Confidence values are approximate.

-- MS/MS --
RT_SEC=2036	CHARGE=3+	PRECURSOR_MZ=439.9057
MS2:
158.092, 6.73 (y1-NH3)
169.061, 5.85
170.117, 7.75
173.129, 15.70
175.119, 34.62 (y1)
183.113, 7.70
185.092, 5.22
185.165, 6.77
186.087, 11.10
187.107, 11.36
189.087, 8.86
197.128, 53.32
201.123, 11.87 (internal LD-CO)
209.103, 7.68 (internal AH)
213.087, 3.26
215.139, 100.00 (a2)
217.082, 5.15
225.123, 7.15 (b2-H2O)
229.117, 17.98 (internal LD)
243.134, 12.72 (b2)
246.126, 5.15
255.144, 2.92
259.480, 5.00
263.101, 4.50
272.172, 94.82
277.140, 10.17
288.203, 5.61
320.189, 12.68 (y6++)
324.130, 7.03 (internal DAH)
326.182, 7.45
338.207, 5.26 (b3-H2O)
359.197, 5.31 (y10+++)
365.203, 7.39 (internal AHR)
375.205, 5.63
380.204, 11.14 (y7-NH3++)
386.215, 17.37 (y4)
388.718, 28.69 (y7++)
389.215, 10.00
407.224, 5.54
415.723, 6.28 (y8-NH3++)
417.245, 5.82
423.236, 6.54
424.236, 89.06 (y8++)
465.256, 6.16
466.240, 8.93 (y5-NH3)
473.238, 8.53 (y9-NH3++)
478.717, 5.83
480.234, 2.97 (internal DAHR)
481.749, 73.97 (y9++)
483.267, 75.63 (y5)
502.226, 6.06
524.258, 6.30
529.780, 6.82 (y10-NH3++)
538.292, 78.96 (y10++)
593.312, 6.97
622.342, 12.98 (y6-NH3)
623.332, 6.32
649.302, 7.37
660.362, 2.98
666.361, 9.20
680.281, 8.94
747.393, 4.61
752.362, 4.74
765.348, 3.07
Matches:
1. EILDAHRPPGGR (prob. 0.99)
Chemical formula: C56H92N20O17; Calculated mass: 1316.6949 Da; Bond coverage: 8 of 11; Precursor neutral mass: 1316.695 Da

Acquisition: Peptides were produced with trypsin as the protease. The data come from Q Exactive.